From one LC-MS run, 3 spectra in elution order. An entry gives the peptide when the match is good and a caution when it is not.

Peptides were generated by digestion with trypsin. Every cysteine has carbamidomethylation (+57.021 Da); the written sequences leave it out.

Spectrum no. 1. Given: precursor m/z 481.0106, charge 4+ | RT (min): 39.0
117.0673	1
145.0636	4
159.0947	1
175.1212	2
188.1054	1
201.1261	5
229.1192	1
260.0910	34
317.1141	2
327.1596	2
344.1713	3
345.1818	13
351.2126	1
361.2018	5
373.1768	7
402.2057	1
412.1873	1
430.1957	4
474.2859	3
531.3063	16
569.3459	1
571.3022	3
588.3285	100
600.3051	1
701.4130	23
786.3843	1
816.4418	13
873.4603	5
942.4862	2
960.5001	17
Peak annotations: no assignments
What it could be: no confident match

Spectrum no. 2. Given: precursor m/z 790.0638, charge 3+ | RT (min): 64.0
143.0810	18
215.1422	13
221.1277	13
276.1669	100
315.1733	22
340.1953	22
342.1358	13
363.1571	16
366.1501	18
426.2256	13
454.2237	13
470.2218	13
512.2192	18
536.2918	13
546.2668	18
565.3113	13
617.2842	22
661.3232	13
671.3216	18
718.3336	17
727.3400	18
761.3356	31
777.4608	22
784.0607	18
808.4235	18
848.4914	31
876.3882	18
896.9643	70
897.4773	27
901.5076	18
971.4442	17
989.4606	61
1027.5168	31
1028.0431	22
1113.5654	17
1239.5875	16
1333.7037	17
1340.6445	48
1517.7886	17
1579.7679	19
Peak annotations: no assignments
What it could be: unknown

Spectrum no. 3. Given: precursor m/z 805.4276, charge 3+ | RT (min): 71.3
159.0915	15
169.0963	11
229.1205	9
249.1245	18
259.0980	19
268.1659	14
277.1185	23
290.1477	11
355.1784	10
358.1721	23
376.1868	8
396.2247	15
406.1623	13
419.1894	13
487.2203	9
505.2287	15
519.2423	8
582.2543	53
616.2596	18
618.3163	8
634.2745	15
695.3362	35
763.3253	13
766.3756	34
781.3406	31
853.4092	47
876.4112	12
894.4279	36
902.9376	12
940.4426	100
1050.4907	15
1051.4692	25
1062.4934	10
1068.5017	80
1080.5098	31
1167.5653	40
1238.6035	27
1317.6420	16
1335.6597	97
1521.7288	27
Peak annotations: no assignments
What it could be: no reliable match